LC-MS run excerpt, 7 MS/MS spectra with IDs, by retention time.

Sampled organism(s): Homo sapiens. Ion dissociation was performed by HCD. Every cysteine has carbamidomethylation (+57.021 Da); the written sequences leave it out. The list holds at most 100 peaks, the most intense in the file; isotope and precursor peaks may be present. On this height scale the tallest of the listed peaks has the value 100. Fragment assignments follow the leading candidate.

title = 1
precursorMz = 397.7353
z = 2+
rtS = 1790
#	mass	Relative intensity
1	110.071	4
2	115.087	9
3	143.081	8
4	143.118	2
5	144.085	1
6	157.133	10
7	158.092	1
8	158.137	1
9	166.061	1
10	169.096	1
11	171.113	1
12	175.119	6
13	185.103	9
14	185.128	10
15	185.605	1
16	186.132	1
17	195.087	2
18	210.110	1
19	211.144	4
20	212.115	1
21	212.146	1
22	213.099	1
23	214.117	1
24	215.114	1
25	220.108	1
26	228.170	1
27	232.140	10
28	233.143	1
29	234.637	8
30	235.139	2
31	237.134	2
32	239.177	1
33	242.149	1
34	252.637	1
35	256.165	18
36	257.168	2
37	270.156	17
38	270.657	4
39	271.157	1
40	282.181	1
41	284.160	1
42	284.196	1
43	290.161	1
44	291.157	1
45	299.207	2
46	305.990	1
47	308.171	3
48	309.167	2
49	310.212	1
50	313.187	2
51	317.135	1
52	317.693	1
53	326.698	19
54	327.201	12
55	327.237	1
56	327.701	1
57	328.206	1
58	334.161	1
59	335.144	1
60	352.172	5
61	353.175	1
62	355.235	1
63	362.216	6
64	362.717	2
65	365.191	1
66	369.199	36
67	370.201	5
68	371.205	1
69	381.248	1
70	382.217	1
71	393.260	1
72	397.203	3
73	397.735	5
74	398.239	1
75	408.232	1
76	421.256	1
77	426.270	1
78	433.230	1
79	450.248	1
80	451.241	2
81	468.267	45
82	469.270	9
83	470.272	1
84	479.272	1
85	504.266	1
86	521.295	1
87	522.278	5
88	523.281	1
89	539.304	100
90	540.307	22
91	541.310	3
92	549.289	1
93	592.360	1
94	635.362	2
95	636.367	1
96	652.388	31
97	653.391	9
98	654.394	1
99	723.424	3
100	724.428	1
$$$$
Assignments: 110.071 is imm. H, 115.087 is a2, 143.081 is b2, 143.118 is internal-AV-CO, 144.085 is b2+i, 157.133 is internal-AI-CO, 158.092 is y1-NH3, 158.137 is internal-AI-CO+i, 171.113 is internal-AV, 175.119 is y1, 185.128 is internal-AI, 186.132 is internal-AI+i, 195.087 is internal-HG, 215.114 is y2-NH3, 228.170 is a3, 232.140 is y2, 233.143 is y2+i, 234.637 is y4^2, 235.139 is y4^2+i, 237.134 is internal-VH, 256.165 is b3, 257.168 is b3+i, 270.156 is y5^2, 270.657 is y5^2+i, 271.157 is y5^2+2i, 284.196 is internal-IAV, 308.171 is internal-AVH, 326.698 is y6^2, 327.201 is y6^2+i, 327.701 is y6^2+2i, 352.172 is y3-NH3, 353.175 is y3-NH3+i, 355.235 is internal-AIAV, 362.216 is y7^2, 362.717 is y7^2+i, 365.191 is internal-AVHG, 369.199 is y3, 370.201 is y3+i, 371.205 is y3+2i, 397.735 is p^2, 398.239 is p^2+i, 421.256 is internal-IAVH, 426.270 is b5, 451.241 is y4-NH3, 468.267 is y4, 469.270 is y4+i, 470.272 is y4+2i, 522.278 is y5-NH3, 523.281 is y5-NH3+i, 539.304 is y5, 540.307 is y5+i, 541.310 is y5+2i, 635.362 is y6-NH3, 636.367 is y6-NH3+i, 652.388 is y6, 653.391 is y6+i, 654.394 is y6+2i, 723.424 is y7, 724.428 is y7+i
Best hit: AAIAVHGR [0.99]
Bonds covered: 7 of 7

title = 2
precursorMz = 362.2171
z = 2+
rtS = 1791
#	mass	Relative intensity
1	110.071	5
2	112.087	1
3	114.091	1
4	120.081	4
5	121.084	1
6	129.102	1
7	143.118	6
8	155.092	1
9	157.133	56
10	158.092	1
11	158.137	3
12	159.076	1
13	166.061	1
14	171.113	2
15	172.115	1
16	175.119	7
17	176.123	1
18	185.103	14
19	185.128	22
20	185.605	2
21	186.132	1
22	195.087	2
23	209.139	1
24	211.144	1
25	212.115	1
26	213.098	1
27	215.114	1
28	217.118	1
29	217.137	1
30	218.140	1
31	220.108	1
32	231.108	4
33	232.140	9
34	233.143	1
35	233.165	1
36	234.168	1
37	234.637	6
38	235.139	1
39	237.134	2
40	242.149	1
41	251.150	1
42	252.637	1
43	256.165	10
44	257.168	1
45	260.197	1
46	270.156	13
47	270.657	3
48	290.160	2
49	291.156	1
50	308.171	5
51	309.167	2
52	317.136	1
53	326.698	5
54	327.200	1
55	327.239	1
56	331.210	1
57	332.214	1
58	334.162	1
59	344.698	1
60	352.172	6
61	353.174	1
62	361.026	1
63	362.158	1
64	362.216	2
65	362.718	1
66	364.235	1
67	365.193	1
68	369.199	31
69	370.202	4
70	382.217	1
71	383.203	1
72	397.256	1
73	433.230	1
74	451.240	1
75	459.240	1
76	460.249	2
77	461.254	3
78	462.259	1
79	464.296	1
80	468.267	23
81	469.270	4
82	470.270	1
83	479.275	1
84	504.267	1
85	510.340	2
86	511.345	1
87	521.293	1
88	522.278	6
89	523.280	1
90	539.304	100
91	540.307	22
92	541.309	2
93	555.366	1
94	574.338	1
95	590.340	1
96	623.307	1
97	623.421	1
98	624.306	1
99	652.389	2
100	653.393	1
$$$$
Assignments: 110.071 is imm. H, 112.087 is imm. R-NH3, 143.118 is internal-AV-CO, 157.133 is a2, 158.092 is y1-NH3, 158.137 is a2+i, 171.113 is internal-AV, 172.115 is internal-AV+i, 175.119 is y1, 176.123 is y1+i, 185.128 is b2, 186.132 is b2+i, 195.087 is internal-HG, 209.139 is internal-VH-CO, 215.114 is y2-NH3, 232.140 is y2, 233.143 is y2+i, 234.637 is y4^2, 235.139 is y4^2+i, 237.134 is internal-VH, 256.165 is b3, 257.168 is b3+i, 270.156 is y5^2, 270.657 is y5^2+i, 308.171 is internal-AVH, 326.698 is y6^2, 327.200 is y6^2+i, 352.172 is y3-NH3, 353.174 is y3-NH3+i, 362.216 is p^2, 362.718 is p^2+i, 365.193 is internal-AVHG, 369.199 is y3, 370.202 is y3+i, 451.240 is y4-NH3, 468.267 is y4, 469.270 is y4+i, 470.270 is y4+2i, 522.278 is y5-NH3, 523.280 is y5-NH3+i, 539.304 is y5, 540.307 is y5+i, 541.309 is y5+2i, 652.389 is y6, 653.393 is y6+i
Best hit: AIAVHGR [0.99]
Bonds covered: 6 of 6

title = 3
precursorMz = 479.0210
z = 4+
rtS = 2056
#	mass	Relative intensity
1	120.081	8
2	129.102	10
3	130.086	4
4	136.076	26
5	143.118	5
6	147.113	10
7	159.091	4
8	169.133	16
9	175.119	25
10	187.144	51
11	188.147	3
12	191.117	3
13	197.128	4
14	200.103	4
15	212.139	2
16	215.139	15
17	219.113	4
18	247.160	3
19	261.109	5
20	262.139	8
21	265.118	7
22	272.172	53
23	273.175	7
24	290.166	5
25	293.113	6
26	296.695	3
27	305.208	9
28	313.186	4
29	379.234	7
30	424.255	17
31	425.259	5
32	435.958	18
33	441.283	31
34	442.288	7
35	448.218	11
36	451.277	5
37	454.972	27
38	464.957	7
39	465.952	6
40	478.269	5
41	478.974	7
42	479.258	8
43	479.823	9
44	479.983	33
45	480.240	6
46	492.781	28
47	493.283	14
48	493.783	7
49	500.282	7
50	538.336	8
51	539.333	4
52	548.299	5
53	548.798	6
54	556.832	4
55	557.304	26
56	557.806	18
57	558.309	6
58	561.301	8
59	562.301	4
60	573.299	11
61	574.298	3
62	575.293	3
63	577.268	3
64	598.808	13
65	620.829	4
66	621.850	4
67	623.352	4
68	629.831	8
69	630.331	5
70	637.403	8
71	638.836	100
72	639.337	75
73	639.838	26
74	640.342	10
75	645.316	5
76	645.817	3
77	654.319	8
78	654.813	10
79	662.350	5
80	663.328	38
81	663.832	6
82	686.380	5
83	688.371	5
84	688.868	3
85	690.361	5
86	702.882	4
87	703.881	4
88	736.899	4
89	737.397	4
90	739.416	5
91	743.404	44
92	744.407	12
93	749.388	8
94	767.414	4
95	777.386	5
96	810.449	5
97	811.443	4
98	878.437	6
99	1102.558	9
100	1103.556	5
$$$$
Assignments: 136.076 is imm. Y, 175.119 is y1, 212.139 is b4-H2O^2, 313.186 is internal-LAQ, 424.255 is b4-NH3, 425.259 is b4-NH3+i, 441.283 is b4, 442.288 is b4+i, 492.781 is y8^2, 493.283 is y8^2+i, 493.783 is y8^2+2i, 500.282 is y4, 538.336 is b5, 548.299 is y9-H2O^2, 548.798 is y9-H2O^2+i, 557.304 is y9^2, 557.806 is y9^2+i, 558.309 is y9^2+2i, 620.829 is b11-NH3^2, 629.831 is y10-H2O^2, 630.331 is y10-H2O^2+i, 637.403 is b6, 638.836 is y10^2, 639.337 is y10^2+i, 639.838 is y10^2+2i, 640.342 is y10^2+3i, 688.371 is y11^2, 688.868 is y11^2+i, 736.899 is y12^2, 737.397 is y12^2+i, 767.414 is y6-NH3
Best hit: KLAQPVYETVQRPLDR [0.99]
Bonds covered: 7 of 15

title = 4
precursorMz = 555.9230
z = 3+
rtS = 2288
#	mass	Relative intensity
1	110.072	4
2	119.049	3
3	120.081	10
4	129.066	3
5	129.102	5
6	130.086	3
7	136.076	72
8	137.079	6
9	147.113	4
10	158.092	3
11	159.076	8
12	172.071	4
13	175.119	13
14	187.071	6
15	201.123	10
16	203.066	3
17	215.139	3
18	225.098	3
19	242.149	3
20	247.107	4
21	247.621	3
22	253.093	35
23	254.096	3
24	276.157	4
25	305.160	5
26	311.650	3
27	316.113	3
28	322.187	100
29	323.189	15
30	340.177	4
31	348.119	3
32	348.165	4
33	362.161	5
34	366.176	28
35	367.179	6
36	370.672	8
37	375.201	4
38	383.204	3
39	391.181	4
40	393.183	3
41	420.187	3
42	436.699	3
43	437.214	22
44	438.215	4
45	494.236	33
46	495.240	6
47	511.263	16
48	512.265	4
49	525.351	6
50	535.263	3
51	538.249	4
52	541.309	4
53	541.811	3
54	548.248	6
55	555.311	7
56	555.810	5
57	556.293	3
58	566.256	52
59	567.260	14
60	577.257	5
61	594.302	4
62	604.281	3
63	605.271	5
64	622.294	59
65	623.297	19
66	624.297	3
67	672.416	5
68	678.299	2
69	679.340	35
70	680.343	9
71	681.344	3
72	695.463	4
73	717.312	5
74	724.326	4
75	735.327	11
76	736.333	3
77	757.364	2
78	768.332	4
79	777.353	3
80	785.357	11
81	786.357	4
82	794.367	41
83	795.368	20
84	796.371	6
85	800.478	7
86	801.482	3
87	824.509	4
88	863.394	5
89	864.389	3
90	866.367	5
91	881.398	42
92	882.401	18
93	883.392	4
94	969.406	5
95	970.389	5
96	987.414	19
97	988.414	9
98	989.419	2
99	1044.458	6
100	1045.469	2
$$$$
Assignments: 110.072 is imm. H, 120.081 is imm. F, 136.076 is imm. Y, 137.079 is imm. Y+i, 158.092 is y1-NH3, 175.119 is y1, 203.066 is internal-SD, 225.098 is a2, 242.149 is internal-IQ, 247.621 is b4^2, 253.093 is b2, 254.096 is b2+i, 305.160 is y2-NH3, 311.650 is b5^2, 322.187 is y2, 323.189 is y2+i, 340.177 is y5^2, 348.165 is b3-H2O, 366.176 is b3, 367.179 is b3+i, 393.183 is b6^2, 420.187 is y3-NH3, 436.699 is b7^2, 437.214 is y3, 438.215 is y3+i, 494.236 is b4, 495.240 is b4+i, 548.248 is y4-H2O, 566.256 is y4, 567.260 is y4+i, 594.302 is a5, 604.281 is b5-H2O, 605.271 is b5-NH3, 622.294 is b5, 623.297 is b5+i, 624.297 is b5+2i, 679.340 is y5, 680.343 is y5+i, 681.344 is y5+2i, 757.364 is a6, 768.332 is b6-NH3, 785.357 is b6, 786.357 is b6+i, 794.367 is y6, 795.368 is y6+i, 796.371 is y6+2i, 863.394 is y7-H2O, 881.398 is y7, 882.401 is y7+i, 969.406 is b8-H2O, 970.389 is b8-NH3, 987.414 is b8, 988.414 is b8+i, 989.419 is b8+2i, 1044.458 is y8, 1045.469 is y8+i
Best hit: DHIQQYSDIEDFR [0.99]
Bonds covered: 11 of 12

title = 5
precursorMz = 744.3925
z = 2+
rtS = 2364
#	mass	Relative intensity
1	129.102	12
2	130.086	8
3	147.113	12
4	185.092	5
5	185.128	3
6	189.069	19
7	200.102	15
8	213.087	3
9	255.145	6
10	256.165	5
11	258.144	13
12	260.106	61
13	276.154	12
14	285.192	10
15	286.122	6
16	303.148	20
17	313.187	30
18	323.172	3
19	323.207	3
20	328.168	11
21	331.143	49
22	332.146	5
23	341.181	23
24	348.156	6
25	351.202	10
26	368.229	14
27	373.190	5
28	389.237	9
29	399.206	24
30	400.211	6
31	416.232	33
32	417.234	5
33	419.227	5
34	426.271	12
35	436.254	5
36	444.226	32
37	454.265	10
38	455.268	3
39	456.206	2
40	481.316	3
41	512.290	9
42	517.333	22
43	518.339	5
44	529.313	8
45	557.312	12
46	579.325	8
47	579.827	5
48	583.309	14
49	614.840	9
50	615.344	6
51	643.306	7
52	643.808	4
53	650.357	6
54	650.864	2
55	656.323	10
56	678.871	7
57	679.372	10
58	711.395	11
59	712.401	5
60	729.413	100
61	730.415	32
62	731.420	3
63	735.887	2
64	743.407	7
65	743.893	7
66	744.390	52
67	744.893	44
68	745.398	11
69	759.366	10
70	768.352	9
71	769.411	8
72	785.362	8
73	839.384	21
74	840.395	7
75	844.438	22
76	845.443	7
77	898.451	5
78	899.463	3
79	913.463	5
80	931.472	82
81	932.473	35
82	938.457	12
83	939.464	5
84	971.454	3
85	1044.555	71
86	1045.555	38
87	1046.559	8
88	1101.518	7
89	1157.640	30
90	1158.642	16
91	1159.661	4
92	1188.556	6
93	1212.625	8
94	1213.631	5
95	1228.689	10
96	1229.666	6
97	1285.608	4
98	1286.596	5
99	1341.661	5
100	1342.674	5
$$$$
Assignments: 129.102 is y1-H2O, 130.086 is y1-NH3, 147.113 is y1, 185.092 is internal-DP-CO, 185.128 is internal-AL, 189.069 is b2, 200.102 is internal-GAA, 213.087 is internal-DP, 256.165 is internal-AAL, 258.144 is y2-H2O, 260.106 is b3, 276.154 is y2, 303.148 is a4, 313.187 is internal-GAAL, 331.143 is b4, 332.146 is b4+i, 341.181 is internal-PDK, 389.237 is y3, 416.232 is a5, 417.234 is a5+i, 444.226 is b5, 454.265 is internal-PDKI, 455.268 is internal-PDKI+i, 456.206 is internal-DPDK, 517.333 is y4, 518.339 is y4+i, 529.313 is a6, 557.312 is b6, 579.325 is y10^2, 579.827 is y10^2+i, 583.309 is internal-PDKIE, 614.840 is y11^2, 615.344 is y11^2+i, 650.357 is y12^2, 650.864 is y12^2+i, 678.871 is y13^2, 679.372 is y13^2+i, 711.395 is y6-H2O, 712.401 is y6-H2O+i, 729.413 is y6, 730.415 is y6+i, 731.420 is y6+2i, 735.887 is p-NH3^2, 744.390 is p^2, 744.893 is p^2+i, 745.398 is p^2+2i, 759.366 is b8, 844.438 is y7, 845.443 is y7+i, 913.463 is y8-H2O, 931.472 is y8, 932.473 is y8+i, 971.454 is b10, 1044.555 is y9, 1045.555 is y9+i, 1046.559 is y9+2i, 1157.640 is y10, 1158.642 is y10+i, 1212.625 is b12, 1213.631 is b12+i, 1228.689 is y11, 1341.661 is b13, 1342.674 is b13+i
Best hit: MGAALLSDPDKIEK [0.99]
Bonds covered: 12 of 13

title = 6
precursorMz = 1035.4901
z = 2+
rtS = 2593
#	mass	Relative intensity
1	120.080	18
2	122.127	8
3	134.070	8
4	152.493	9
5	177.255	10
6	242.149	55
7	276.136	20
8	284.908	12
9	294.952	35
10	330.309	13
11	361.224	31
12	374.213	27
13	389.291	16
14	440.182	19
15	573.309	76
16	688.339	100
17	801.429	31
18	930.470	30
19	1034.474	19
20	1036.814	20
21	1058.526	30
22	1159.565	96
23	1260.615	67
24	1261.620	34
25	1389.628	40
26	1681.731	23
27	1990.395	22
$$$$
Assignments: 120.080 is imm. F, 242.149 is b3, 276.136 is internal-GAF, 374.213 is y3, 440.182 is internal-FYE, 573.309 is y5, 688.339 is y6, 801.429 is y7, 930.470 is y8, 1058.526 is y9, 1159.565 is y10, 1260.615 is y11, 1261.620 is y11+i
Best hit: LGAFYEETTQELDAQQAR [0.99]
Bonds covered: 9 of 17

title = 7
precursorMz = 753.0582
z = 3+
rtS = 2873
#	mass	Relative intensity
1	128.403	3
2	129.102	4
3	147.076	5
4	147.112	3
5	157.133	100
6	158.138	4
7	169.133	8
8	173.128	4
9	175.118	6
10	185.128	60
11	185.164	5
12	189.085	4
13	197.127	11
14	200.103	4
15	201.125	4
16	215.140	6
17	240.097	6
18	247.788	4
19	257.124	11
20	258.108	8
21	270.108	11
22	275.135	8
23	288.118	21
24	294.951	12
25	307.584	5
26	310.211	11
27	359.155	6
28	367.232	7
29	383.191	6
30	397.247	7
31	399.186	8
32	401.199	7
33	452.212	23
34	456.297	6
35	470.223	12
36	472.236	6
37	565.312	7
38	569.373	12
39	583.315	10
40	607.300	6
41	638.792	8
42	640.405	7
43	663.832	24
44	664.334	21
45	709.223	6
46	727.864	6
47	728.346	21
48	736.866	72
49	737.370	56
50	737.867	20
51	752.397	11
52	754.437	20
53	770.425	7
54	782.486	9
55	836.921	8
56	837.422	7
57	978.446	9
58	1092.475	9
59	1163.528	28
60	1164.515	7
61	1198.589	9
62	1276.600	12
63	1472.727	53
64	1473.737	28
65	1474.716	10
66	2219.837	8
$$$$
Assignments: 147.076 is y1, 157.133 is a2, 158.138 is a2+i, 169.133 is internal-PV-CO, 173.128 is internal-LS-CO, 185.128 is b2, 197.127 is internal-PV, 201.125 is internal-LS, 215.140 is internal-TL, 257.124 is y2-H2O, 258.108 is y2-NH3, 270.108 is internal-ADT-H2O, 275.135 is y2, 288.118 is internal-ADT, 310.211 is internal-IPV, 401.199 is internal-IADT, 452.212 is y8-H2O^2, 472.236 is b5, 638.792 is y12^2, 727.864 is y14-H2O^2, 728.346 is y14-NH3^2, 736.866 is y14^2, 737.370 is y14^2+i, 737.867 is y14^2+2i, 836.921 is y16^2, 837.422 is y16^2+i, 978.446 is y9, 1092.475 is y10, 1163.528 is y11, 1276.600 is y12, 1472.727 is y14, 1473.737 is y14+i
Best hit: AIADTLSIPVIANGGSHDHIQQ [0.90]
Bonds covered: 10 of 21